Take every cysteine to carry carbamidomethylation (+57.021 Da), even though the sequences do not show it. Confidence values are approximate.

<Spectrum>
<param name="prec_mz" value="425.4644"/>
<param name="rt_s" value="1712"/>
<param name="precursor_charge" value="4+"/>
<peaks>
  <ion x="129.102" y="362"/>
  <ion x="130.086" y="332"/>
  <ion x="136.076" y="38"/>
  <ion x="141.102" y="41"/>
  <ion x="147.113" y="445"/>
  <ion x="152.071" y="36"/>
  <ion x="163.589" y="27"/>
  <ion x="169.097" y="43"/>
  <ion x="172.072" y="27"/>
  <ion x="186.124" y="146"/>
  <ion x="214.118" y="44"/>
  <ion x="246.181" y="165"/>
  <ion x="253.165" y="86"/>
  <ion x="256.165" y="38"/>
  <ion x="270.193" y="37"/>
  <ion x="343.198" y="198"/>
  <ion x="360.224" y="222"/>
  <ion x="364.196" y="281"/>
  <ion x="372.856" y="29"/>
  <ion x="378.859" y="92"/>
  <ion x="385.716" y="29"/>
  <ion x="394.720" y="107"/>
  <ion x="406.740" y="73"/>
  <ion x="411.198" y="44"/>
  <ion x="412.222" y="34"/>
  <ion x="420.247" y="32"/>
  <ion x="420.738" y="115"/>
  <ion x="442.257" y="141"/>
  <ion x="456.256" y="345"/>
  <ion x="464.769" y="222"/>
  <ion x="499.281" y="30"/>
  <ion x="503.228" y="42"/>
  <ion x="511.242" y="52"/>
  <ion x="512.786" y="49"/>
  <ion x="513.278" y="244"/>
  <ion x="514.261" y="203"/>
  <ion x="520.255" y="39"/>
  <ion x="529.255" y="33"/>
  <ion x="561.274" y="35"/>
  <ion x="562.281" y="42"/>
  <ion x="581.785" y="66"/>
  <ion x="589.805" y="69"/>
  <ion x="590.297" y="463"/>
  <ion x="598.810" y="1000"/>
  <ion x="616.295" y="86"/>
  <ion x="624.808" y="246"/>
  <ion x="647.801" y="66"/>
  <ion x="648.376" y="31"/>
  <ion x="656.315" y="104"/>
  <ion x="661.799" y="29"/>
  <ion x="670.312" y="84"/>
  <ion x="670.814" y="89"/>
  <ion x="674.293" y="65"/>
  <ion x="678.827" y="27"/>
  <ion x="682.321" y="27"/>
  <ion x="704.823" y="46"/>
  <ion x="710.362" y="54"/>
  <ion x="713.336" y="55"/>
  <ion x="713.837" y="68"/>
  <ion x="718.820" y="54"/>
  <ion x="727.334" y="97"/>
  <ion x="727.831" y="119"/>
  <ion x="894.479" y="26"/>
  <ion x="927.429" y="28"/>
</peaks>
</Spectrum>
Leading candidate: LREDGRLAND(-18.01)GCNVK [90%]
Modified residues: dehydration on D10; Chemical formula: C68H115N25O24S; Precursor mass error: +1.0 ppm; Source protein: Large ribosomal subunit protein uL16 (LOC113504531, A0A7E5WQP8); Protein positions: 184-198; Organism: Trichoplusia ni; Observed mass: 1697.828 Da
Assigned peaks: b11++ (590.297) | y1 (147.113) | y1-H2O (129.102) | b8++ (456.256) | y1-NH3 (130.086) | b6++ (364.196) | b9++ (513.278) | y3 (360.224) | b4 (514.261) | y3-NH3 (343.198) | y2 (246.181) | internal NV-CO (186.124) | b13++ isotope (727.831) | b7++ (420.738) | b13++ (727.334) | b12++ isotope (670.814) | b2-NH3 (253.165) | b12++ (670.312) | b11-NH3++ (581.785) | y6 (674.293) | b13-NH3++ (718.820) | b6-NH3 (710.362) | internal NV (214.118) | y4-NH3 (503.228) | y4 (520.255) | b2 (270.193) | b7-NH3++ (412.222) | y14+++ (529.255) | b12-NH3++ (661.799) | b8-NH3 (894.479)

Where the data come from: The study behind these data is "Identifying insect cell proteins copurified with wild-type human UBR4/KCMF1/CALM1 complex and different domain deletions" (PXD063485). The sample material stems from Trichoplusia ni. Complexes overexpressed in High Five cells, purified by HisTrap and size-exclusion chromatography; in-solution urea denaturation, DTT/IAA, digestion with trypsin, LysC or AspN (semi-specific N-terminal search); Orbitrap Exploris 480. Sample conditions: strain: High Five cells; material: purified recombinant human UBR4/KCMF1/CALM1 complex with copurified insect proteins; extract: HisTrap affinity and size-exclusion purification. Proteins were digested with trypsin. Instrument: Orbitrap Exploris 480, HCD.